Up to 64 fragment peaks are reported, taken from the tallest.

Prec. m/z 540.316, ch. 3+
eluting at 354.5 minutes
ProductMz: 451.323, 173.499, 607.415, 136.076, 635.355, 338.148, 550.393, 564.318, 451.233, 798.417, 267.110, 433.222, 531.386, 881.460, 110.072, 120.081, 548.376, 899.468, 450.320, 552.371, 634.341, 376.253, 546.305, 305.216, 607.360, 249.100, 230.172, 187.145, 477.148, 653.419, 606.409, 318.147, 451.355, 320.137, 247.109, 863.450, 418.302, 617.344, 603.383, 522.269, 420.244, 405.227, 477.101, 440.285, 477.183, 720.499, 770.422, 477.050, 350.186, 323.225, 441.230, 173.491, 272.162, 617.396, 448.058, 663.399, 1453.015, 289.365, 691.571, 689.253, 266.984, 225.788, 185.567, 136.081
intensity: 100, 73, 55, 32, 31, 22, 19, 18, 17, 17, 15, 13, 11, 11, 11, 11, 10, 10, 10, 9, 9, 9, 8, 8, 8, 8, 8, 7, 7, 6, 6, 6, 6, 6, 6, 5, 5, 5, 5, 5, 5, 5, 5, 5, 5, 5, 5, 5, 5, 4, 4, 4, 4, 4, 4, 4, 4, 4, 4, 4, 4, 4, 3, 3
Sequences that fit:
#1 EHALLAYTLGVK[TMTpro]: 0.90
Modifications: a TMTpro tag on K12
Formula: C69[13C]7H124N16[15N]2O20
Calculated mass: 1617.9415 Da
Intensity explained: 59%
Bond coverage: 10 of 11
Stretches of unproven order: E1-H2
Interpreted peaks:
* 110.072 = immonium H
* 136.076 = immonium Y
* 249.100 = b2-H2O
* 267.110 = b2
* 272.162 = internal TLG
* 305.216 = whole tag
* 320.137 = b3-H2O
* 338.148 = b3
* 433.222 = b4-H2O
* 441.230 = b8-H2O^2
* 451.233 = b4
* 451.323 = y1
* 546.305 = b5-H2O
* 550.393 = y2
* 564.318 = b5
* 607.360 = a6
* 607.415 = y3
* 617.344 = b6-H2O
* 635.355 = b6
* 720.499 = y4
* 770.422 = a7
* 798.417 = b7
* 881.460 = b8-H2O
* 899.468 = b8

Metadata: The sample was taken from Mus musculus. enzyme=trypsin. MS instrument: Orbitrap Fusion | fragmentation: HCD.